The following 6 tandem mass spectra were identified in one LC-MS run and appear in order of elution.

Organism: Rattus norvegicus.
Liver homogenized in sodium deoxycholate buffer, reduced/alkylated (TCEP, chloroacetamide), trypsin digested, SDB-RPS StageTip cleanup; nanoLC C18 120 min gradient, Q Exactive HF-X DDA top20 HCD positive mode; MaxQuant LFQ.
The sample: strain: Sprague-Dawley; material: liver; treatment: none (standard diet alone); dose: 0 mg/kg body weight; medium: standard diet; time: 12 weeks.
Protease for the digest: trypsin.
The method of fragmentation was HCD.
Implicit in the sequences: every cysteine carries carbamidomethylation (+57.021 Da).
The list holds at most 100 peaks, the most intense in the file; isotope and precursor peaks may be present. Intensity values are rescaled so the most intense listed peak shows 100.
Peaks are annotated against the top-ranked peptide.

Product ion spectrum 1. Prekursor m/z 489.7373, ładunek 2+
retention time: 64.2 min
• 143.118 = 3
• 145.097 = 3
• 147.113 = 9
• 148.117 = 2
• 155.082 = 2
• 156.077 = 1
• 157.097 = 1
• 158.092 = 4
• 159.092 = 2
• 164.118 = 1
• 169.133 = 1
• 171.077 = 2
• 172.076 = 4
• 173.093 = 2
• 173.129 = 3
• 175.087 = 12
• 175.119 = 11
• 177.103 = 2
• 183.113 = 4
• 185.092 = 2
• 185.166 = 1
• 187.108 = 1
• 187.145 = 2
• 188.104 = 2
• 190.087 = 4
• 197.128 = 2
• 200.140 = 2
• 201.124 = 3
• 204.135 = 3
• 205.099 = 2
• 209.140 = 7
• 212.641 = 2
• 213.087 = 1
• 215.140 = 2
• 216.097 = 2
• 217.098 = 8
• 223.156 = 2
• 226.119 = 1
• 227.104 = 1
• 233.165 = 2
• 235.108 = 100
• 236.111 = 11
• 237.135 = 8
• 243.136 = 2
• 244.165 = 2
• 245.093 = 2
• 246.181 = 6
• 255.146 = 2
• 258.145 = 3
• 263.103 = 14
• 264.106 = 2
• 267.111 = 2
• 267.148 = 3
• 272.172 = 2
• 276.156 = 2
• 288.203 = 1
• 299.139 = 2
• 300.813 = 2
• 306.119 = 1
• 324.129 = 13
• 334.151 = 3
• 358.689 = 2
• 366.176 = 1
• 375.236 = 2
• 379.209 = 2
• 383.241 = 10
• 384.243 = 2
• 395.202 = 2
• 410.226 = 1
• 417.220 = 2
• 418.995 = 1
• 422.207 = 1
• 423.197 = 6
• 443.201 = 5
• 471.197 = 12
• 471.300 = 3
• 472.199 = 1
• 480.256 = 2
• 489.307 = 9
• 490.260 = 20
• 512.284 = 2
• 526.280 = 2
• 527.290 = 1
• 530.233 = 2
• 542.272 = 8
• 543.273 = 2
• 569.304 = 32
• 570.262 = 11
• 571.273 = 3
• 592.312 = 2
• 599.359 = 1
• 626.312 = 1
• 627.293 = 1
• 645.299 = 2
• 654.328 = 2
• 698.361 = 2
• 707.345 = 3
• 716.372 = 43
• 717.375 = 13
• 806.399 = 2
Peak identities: 147.113 is y1 +K, 246.181 is y2 +V, 383.241 is y3 +H, 512.284 is y4 +E, 569.304 is y5 +G, 716.372 is y6 +F, 358.689 is y6++, 263.103 is b2 +DF, 698.361 is y6-H2O, 245.093 is b2-H2O, 235.108 is a2, 177.103 is internal-FG-CO, 205.099 is internal-FG, 209.140 is internal-HV-CO, 237.135 is internal-HV, 267.111 is internal-EH, 306.119 is internal-GEH-H2O, 324.129 is internal-GEH, 366.176 is internal-EHV, 423.197 is internal-GEHV, 471.197 is internal-FGEH, 148.117 is y1 13C, 236.111 is a2 13C, 264.106 is b2 13C, 384.243 is y3 13C, 472.199 is internal-FGEH 13C, 717.375 is y6 13C
Matches:
1. DFFGEHVK (confidence 99%)
PTMs: none
Precursor error: -0.6 ppm
Intensity explained: 59%
Residues the ladder does not order: D1-F2

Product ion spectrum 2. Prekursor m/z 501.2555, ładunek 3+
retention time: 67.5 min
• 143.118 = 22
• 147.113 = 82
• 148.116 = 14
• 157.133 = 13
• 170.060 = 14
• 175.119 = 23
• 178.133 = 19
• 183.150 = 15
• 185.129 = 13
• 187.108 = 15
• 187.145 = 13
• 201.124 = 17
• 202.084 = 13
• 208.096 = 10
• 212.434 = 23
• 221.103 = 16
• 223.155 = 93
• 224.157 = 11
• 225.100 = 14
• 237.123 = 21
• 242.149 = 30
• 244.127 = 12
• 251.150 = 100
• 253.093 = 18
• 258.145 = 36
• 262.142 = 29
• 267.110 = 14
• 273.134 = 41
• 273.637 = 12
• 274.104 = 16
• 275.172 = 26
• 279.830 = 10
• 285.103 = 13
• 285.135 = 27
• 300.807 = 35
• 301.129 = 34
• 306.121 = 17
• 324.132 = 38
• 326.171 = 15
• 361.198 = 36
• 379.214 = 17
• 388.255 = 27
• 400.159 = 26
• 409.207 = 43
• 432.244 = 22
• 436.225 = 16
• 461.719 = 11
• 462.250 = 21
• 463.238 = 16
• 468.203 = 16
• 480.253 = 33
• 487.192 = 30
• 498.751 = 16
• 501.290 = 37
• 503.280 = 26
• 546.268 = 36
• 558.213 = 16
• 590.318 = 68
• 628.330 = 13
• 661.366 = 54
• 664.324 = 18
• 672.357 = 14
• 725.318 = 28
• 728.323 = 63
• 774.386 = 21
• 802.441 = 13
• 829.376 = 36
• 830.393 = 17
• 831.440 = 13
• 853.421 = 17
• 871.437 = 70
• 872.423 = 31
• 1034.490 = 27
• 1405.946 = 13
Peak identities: 147.113 is y1 +K, 275.172 is y2 +Q, 388.255 is y3 +I, 503.280 is y4 +D, 590.318 is y5 +S, 558.213 is b4, 728.323 is b6 +LG, 258.145 is y2-NH3, 379.214 is y7-NH3++, 664.324 is b6-CH4SO, 148.116 is y1 13C
Matches:
1. IM(ox)HCLGLASDIQK (confidence 98%)
PTMs: oxidation on M2
Precursor error: +1.2 ppm
Intensity explained: 20%
Residues the ladder does not order: I1-C4, L5-G6, L7-A8
Likely interfering peptide: HLQTYGEHYPLDHFDK (4+), giving 251.150 is b2, 262.142 is y2, 409.207 is y3, 480.253 is b4, 546.268 is y4, 1034.490 is y8

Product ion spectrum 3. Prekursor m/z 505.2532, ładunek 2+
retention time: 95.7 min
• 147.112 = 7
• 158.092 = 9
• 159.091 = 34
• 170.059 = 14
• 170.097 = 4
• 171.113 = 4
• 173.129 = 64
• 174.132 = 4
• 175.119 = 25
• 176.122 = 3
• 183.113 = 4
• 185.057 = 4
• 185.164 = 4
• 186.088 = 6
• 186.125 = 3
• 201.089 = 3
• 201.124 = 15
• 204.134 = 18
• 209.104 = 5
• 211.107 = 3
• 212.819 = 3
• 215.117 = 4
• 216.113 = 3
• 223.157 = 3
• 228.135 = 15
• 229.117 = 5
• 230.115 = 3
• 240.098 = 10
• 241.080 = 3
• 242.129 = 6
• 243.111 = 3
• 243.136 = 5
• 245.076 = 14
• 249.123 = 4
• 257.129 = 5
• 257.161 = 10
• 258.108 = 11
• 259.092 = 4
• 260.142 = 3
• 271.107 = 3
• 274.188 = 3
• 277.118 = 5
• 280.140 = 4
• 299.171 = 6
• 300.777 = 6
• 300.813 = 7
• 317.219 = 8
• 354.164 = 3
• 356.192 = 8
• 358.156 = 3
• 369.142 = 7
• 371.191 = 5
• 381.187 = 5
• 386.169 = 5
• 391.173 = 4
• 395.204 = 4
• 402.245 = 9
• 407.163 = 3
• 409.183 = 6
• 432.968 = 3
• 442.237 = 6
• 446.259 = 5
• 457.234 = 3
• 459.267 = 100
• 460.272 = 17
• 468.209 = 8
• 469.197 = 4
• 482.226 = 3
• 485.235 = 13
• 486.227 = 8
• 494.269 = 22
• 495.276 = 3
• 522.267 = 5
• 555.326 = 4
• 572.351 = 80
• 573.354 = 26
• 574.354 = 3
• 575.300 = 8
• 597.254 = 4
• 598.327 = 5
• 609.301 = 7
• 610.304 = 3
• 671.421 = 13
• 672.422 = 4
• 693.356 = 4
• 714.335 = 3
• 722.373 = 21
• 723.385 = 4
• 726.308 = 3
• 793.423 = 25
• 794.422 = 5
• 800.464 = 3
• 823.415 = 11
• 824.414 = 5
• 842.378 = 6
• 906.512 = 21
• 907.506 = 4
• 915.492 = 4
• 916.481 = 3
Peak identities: 147.112 is y1 +K, 204.134 is y2 +G, 317.219 is y3 +L, 446.259 is y4 +E, 575.300 is y5 +E, 722.373 is y6 +F, 823.415 is y7 +T, 186.125 is y2-H2O, 215.117 is y4-NH3++, 260.142 is a2, 159.091 is imm(W), 824.414 is y7 13C
Matches:
1. WTFEELGK (confidence 90%)
PTMs: none
Precursor error: +0.2 ppm
Intensity explained: 13%
Residues the ladder does not order: none

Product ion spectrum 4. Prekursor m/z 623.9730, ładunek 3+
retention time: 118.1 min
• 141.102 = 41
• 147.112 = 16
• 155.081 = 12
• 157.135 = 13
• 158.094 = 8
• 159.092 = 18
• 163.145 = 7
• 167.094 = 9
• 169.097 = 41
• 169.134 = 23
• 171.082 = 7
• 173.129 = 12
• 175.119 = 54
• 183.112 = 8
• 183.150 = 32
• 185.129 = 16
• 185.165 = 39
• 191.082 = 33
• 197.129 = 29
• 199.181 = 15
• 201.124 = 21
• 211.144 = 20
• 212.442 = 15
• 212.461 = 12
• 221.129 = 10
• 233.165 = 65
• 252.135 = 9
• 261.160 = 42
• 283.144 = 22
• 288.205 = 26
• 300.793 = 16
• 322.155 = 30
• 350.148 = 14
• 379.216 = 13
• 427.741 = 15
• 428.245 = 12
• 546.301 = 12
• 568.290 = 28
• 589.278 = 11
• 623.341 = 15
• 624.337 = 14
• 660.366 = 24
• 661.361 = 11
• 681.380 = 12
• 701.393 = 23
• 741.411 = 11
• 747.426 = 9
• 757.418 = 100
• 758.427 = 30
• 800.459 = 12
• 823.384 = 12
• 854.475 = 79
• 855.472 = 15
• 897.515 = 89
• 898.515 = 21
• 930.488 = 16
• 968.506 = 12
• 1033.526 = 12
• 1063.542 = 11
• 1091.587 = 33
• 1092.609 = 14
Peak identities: 175.119 is y1 +R, 288.205 is y2 +L, 660.366 is y6, 757.418 is y7 +P, 379.216 is y7++, 854.475 is y8 +P, 427.741 is y8++, 968.506 is y9 +N, 261.160 is b2 +IF, 158.094 is y1-NH3, 233.165 is a2, 252.135 is internal-PPG, 428.245 is y8++ 13C, 758.427 is y7 13C, 855.472 is y8 13C
Matches:
1. IFFYDSENPPGSEVLR (confidence 90%)
PTMs: none
Precursor error: +1.4 ppm
Intensity explained: 36%
Residues the ladder does not order: I1-F2, F3-E7, G11-V14

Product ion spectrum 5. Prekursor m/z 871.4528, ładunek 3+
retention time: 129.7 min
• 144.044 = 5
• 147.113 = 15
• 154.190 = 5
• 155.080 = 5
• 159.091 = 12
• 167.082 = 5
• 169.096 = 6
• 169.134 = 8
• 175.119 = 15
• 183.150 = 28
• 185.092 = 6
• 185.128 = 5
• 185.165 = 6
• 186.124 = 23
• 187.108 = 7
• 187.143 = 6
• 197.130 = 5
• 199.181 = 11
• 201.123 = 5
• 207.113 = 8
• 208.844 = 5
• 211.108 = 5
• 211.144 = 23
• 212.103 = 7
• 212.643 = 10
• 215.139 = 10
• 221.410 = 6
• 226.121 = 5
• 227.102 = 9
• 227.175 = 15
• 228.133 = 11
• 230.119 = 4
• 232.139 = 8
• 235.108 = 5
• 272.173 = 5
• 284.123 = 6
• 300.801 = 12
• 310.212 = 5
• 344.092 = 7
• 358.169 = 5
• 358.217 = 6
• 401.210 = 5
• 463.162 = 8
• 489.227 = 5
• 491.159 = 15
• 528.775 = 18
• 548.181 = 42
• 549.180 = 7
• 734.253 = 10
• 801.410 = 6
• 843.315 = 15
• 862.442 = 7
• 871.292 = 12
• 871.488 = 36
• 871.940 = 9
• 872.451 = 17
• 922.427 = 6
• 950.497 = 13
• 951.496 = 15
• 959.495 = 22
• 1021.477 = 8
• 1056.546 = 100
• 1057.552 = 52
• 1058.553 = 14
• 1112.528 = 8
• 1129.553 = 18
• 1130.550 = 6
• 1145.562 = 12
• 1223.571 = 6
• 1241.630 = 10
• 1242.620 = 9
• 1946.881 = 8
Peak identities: 175.119 is y1 +R, 232.139 is y2 +G, 862.442 is y8, 959.495 is y9 +P, 1056.546 is y10 +P, 528.775 is y10++, 211.144 is b2 +IP, 801.410 is b7, 1129.553 is b10 +VDN, 1112.528 is b10-NH3, 183.150 is a2, 1057.552 is y10 13C, 1058.553 is y10 13C2, 1130.550 is b10 13C
Matches:
1. IPLFNTDVDNLEGKPPPVFASEGR (confidence 90%)
PTMs: none
Precursor error: +3.2 ppm
Intensity explained: 37%
Residues the ladder does not order: I1-P2, L3-D7, V8-N10, L11-K14, P17-E22

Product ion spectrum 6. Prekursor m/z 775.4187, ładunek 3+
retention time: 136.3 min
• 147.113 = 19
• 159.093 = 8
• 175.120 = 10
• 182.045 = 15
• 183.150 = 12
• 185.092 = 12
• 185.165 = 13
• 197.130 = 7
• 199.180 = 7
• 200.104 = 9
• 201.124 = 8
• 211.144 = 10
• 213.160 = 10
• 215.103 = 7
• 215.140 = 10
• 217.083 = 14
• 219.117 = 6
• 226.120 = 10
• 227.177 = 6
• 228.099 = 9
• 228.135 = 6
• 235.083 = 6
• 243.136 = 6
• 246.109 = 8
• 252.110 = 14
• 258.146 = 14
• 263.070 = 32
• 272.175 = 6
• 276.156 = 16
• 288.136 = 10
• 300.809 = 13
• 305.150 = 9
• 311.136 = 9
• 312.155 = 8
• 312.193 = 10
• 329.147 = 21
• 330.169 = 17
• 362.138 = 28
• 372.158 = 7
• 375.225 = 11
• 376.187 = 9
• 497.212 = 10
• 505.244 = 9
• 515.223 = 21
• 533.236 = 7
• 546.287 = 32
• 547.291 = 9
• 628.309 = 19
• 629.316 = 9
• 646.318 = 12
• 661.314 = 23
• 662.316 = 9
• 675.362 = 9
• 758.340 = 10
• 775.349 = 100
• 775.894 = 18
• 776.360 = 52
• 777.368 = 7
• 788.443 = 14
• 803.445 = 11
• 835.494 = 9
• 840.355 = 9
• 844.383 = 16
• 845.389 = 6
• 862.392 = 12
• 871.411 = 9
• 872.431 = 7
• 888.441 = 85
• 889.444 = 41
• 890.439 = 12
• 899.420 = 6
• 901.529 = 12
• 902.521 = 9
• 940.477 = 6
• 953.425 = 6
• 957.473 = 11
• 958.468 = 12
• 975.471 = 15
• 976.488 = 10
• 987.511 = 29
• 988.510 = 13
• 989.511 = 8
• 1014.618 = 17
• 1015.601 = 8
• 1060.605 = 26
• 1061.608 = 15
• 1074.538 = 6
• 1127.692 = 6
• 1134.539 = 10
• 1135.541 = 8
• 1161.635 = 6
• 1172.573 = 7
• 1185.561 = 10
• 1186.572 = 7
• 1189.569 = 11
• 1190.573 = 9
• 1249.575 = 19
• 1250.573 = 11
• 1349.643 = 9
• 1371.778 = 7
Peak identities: 175.120 is y1 +R, 675.362 is y5, 788.443 is y6 +L, 901.529 is y7 +I, 1014.618 is y8 +L, 1127.692 is y9 +I, 252.110 is b2 +NH, 235.083 is b2-NH3
Matches:
1. NHSPDEFKELILILCNLIR (confidence 90%)
PTMs: only the fixed ones
Precursor error: -0.7 ppm
Intensity explained: 6%
Residues the ladder does not order: N1-H2, S3-L10, C15-I18
Likely interfering peptide: SGTTWLSEIVDM(ox)VLNDGNVEK (3+), giving 147.113 is y1, 246.109 is b3, 276.156 is y2, 375.225 is y3, 533.236 is b5, 546.287 is y5, 646.318 is b6, 661.314 is y6, 862.392 is b8, 888.441 is y8, 987.511 is y9, 1189.569 is b11, 1249.575 is y11